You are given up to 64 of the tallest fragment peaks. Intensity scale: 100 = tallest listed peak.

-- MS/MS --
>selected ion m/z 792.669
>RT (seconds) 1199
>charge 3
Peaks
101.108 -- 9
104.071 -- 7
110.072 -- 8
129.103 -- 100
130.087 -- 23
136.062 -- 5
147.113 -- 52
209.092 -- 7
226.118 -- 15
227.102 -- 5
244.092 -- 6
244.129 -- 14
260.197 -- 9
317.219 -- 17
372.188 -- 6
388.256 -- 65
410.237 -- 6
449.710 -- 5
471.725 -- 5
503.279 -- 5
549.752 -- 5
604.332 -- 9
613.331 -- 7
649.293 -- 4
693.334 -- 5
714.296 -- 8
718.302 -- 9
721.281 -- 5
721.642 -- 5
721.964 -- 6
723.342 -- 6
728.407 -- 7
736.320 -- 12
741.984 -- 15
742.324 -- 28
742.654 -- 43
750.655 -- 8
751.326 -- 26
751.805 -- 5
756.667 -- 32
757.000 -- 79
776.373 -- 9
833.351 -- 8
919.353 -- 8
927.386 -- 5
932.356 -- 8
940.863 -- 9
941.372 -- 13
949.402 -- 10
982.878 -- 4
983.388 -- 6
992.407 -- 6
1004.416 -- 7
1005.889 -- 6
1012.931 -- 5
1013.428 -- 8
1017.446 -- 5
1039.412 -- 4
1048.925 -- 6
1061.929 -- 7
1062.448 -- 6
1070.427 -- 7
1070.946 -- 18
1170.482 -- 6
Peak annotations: 147.113 y1 +K; 260.197 y2 +L; 317.219 y3 +G; 388.256 y4 +A; 503.279 y5 +D; 604.332 y6 +T; 776.373 y8 +GD; 244.129 b2 +KD; 372.188 b3 +Q; 649.293 b6 +GGY; 129.103 y1-H2O; 130.087 y1-NH3; 226.118 b2-H2O; 227.102 b2-NH3; 101.108 a1; 244.092 internal DAG; 110.072 imm(H)
Leading candidate: KDQGGYT[+79.9663]MHQDQEGDTDAGLK at M+2 (85%) / anything else (15%)
Formula: C93H145N28O41PS; Theoretical neutral mass: 2372.9580 Da; From protein: Microtubule-associated protein tau (MAPT, P10636); Position in protein: 24-44; Precursor neutral mass: 2374.985 Da (M+2 peak)

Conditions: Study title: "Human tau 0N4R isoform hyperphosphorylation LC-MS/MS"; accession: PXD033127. Sample origin: Homo sapiens. The sample: material: recombinant tau 0N4R protein; genotype: wild type tau; treatment: PKA then GSK-3beta phosphorylation. Enzymatic digestion was performed using trypsin. Acquired on Q Exactive.